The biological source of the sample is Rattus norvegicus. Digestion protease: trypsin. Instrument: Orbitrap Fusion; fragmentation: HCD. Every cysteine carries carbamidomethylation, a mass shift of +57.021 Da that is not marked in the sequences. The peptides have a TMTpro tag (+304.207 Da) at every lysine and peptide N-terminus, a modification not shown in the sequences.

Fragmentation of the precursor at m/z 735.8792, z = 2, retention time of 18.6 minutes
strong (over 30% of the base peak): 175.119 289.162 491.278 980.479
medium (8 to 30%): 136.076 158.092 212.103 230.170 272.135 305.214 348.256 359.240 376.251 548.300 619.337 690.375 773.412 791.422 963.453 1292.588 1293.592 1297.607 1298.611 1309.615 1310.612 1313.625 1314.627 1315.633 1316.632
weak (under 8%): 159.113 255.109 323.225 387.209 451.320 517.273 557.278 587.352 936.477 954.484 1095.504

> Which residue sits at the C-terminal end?
R, that is, arginine.

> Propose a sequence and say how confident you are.
ADGAATYVENR (secure, 99%)

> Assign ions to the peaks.
| m/z | ion |
|---|---|
| 136.076 | Imm-Y |
| 158.092 | y1-NH3 |
| 175.119 | y1 |
| 272.135 | y2-NH3 |
| 289.162 | y2 |
| 305.214 | intact tag |
| 348.256 | a1 |
| 376.251 | b1 |
| 491.278 | b2 |
| 517.273 | y4 |
| 548.300 | b3 |
| 619.337 | b4 |
| 690.375 | b5 |
| 773.412 | b6-H2O |
| 791.422 | b6 |
| 936.477 | b7-H2O |
| 954.484 | b7 |
| 963.453 | y9-NH3 |
| 980.479 | y9 |
| 1095.504 | y10 |

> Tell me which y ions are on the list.
y1, y2, y4, y9 and y10.